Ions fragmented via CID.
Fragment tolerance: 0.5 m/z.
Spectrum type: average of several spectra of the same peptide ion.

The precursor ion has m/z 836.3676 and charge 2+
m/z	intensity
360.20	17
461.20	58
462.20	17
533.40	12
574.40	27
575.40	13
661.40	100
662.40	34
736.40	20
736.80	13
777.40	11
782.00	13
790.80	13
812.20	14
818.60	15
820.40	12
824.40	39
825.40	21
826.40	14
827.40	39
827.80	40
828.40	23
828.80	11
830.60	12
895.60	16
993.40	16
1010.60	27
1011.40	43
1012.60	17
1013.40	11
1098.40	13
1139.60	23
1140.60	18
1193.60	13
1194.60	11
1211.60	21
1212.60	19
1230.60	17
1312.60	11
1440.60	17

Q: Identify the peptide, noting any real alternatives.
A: AEC[+57.0215]TAEDAYSLTQGR
Confidence in the match: 0.99

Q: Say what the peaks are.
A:
661.40,y6
461.20,y4
1011.40,b9
827.80,prec-18^2+
824.40,y7
662.40,y6 iso1
574.40,y5
1010.60,y9
1139.60,y10
1211.60,b11
825.40,y7 iso1
736.40,y13^2+
1212.60,b11 iso1
1140.60,y10 iso1
1012.60,b9 iso1
1440.60,b13
462.20,b4
360.20,y3
993.40,b9-18
895.60,y8
1193.60,y11-17 or b11-18
575.40,y5 iso1
1098.40,b10
1312.60,b12
777.40,b7

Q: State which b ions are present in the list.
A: b4, b7, b9, b10, b11, b12 and b13.

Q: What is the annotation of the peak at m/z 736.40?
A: m/z 736.40 is identified as y13^2+, representing the last 13 residues (CTAEDAYSLTQGR), charge 2+.